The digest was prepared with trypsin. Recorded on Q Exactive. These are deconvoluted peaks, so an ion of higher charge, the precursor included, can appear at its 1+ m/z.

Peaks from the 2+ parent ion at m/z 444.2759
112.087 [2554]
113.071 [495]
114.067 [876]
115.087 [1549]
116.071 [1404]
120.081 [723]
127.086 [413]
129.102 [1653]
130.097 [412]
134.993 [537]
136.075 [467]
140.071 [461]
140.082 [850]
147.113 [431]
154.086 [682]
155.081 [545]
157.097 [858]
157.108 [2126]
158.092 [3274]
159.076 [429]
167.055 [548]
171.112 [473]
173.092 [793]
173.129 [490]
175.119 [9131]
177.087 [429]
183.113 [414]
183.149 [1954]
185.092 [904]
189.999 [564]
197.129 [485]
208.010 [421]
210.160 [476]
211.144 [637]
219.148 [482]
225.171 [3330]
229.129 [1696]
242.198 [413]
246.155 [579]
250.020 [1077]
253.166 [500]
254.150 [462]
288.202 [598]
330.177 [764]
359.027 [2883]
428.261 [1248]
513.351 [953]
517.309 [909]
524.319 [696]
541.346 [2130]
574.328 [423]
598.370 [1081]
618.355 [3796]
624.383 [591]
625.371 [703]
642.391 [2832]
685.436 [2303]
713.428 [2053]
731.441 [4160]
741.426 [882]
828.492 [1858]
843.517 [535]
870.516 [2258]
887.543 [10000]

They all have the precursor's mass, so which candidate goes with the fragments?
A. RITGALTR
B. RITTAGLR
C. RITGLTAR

RITGLTAR, listed as C. Matches (b and y ions) = 6 for A, 6 for B and 9 for C.

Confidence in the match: 0.99
Marked peaks:
Imm-R-17: 112.09
y1-18: 157.11
y1-17: 158.09
y1: 175.12
y2-17: 229.13
a2: 242.20
y2: 246.16
b2-17: 253.17
y3-17: 330.18
b4: 428.26
a5: 513.35
y5: 517.31
b5-17: 524.32
b5: 541.35
y6: 618.36
b6-18: 624.38
b6-17: 625.37
b6: 642.39
a7: 685.44
b7: 713.43
y7: 731.44
p: 887.54